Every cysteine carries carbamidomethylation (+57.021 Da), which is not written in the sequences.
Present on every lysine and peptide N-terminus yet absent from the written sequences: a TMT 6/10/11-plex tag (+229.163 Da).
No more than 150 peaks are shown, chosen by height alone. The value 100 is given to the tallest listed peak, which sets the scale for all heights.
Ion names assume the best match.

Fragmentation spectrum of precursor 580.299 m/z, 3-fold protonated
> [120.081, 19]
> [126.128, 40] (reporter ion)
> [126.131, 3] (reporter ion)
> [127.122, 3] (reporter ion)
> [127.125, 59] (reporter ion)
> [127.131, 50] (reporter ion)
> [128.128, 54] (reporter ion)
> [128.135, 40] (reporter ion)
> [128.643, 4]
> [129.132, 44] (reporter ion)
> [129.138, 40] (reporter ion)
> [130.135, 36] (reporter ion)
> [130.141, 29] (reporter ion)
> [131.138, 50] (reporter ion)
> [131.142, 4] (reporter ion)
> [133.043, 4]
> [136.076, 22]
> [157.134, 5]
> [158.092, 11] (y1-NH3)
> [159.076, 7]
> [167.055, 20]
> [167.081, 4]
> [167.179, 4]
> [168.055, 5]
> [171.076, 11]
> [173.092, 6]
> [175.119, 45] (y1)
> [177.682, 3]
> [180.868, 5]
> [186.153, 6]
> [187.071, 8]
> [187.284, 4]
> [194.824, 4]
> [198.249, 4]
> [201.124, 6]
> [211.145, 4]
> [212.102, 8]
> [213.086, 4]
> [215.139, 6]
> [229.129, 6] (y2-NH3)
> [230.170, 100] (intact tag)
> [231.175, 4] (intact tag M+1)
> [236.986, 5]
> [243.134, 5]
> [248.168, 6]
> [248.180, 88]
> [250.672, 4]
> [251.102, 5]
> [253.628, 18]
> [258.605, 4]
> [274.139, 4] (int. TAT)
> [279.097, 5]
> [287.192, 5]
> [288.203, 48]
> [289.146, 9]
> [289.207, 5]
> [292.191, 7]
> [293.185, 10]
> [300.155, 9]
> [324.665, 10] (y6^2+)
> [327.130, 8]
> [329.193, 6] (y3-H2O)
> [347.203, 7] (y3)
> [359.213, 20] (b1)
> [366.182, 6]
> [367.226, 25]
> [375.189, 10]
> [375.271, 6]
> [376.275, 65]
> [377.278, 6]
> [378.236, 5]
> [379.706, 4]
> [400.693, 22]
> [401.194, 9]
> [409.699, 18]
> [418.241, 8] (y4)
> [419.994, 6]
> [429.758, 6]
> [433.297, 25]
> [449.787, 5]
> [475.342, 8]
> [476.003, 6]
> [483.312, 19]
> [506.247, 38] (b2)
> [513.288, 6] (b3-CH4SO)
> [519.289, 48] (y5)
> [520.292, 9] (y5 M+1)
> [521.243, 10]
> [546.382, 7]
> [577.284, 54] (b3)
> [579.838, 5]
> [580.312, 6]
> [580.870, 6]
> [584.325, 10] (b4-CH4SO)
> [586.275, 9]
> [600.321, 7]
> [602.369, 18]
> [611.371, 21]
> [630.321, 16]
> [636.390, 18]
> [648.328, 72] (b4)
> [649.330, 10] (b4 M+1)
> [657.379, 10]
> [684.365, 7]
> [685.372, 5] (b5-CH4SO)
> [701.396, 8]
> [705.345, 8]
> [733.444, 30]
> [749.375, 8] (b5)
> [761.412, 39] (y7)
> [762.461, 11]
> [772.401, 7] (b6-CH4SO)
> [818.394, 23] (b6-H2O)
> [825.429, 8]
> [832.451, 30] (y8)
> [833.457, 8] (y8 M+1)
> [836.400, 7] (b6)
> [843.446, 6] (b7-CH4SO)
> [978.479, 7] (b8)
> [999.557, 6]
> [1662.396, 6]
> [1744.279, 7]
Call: EM[Oxidation]AATSAAIETATAR (99%)
Modifications: oxidation on M2 | Calculated mass: 1737.8770 Da | Share of listed intensity explained: 54% | Backbone bonds with an ion: 13 of 14 | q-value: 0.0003 | From protein: Huntingtin-interacting protein 1 (HIP1, O00291) | Protein positions: 786-800 | Organism: Homo sapiens | Order not fixed by the main ion series: T13-A14

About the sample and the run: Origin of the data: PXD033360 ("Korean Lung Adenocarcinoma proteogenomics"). This one is from Homo sapiens. Sample details: material: lung tissue; clinical group: never-smoker lung adenocarcinoma without EGFR or ALK alteration; extract: tryptic peptides, high-pH reversed-phase fraction, global proteome; fraction: 14. The proteins were cleaved with trypsin. Mass spectrometer: Q Exactive. Fragmentation method: HCD.